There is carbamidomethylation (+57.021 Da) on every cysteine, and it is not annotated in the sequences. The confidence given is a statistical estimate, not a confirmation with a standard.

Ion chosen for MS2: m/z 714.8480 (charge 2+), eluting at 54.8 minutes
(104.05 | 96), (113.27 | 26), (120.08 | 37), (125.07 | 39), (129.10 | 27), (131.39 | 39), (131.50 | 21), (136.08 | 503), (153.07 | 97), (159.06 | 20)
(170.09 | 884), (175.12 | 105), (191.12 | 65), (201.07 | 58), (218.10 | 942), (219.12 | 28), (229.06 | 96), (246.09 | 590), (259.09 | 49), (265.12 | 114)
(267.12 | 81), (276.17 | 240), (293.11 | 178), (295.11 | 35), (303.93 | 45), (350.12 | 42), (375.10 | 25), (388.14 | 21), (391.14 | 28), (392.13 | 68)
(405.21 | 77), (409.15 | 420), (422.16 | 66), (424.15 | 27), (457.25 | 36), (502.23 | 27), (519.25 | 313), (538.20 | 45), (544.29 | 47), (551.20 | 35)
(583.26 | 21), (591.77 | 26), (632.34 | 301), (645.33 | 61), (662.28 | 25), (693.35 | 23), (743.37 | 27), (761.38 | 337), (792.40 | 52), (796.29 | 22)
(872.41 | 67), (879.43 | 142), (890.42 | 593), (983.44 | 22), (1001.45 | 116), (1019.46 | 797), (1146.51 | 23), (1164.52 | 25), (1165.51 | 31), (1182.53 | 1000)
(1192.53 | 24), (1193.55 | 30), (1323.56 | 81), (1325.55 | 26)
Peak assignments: no ion series assigned
Call: no peptide assigned
Neutral mass: 1427.681 Da

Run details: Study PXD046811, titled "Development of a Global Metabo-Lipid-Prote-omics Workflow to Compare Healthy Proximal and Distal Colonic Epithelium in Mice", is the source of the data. Organism: Mus musculus. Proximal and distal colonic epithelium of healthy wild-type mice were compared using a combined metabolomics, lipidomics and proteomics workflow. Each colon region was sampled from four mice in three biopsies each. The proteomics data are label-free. Sample details: genotype: wild type; health: healthy. The digest was prepared with trypsin. MS2 spectra: HCD, acquired on Q Exactive HF-X.